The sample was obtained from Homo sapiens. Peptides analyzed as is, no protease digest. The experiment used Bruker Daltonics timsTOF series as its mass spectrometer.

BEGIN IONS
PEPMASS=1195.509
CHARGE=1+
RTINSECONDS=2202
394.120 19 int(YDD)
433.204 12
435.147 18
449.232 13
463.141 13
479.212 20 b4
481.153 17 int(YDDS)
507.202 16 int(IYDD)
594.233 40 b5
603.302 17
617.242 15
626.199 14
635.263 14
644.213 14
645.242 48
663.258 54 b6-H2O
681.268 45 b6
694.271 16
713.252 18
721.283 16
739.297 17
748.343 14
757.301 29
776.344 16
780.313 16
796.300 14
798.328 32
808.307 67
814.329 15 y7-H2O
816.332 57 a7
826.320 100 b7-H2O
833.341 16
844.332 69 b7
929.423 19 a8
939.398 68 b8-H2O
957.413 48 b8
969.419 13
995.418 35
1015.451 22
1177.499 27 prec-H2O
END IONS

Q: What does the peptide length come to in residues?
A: The peptide has 10 residues.

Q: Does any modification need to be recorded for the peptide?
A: No, none to report.

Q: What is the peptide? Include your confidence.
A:
1. SIYDDSYLGY (near certain)

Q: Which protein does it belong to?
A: Integrin alpha-5 (ITGA5, P08648), residues 265 to 274.